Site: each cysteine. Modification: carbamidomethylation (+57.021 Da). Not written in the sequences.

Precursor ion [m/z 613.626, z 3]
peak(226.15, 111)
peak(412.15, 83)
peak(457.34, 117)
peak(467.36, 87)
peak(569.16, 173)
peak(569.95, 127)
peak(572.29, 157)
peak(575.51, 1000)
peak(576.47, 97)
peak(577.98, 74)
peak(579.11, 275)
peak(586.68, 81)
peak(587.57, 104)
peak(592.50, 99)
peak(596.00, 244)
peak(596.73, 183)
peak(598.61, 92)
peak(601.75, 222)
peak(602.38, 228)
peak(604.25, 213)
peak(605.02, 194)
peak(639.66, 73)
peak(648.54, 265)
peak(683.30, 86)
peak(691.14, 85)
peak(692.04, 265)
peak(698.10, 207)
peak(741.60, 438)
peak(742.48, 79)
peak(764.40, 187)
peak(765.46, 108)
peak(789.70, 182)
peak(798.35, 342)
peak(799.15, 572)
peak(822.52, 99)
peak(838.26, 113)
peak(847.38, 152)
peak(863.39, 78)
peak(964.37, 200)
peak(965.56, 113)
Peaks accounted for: y3 457.34 | y4 572.29 | y6 822.52 | y10²⁺ 648.54 | y11²⁺ 698.10 | y12²⁺ 741.60 | y13²⁺ 798.35 | y14³⁺ 575.51 | b10²⁺ 577.98 | b12²⁺ 692.04 | b14²⁺ 847.38 | y7-H2O²⁺ 467.36 | b2-H2O 226.15
Proposed sequence: DKNSVTNEEHIDFYK (confidence 0.99)
PTMs: none
Calculated mass: 1837.8483 Da
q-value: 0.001
Protein: Heat shock protein, mitochondrial, putative (Tb11.02.0250, Q386P5)
Organism: Trypanosoma brucei
Residues the ladder does not order: T6-E9, F13-Y14

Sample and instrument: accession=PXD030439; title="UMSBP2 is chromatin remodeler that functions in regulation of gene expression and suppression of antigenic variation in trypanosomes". Organism(s): Trypanosoma brucei. Experimental condition: material: cell lysate; treatment: affinity pull-down with TbUMSBP2 bait; extract: high-salt eluate, SDS-PAGE gel band, tryptic digest. The digestion used trypsin. Setup: LTQ Orbitrap, CID. Expect fragment mass errors of up to 0.5 m/z.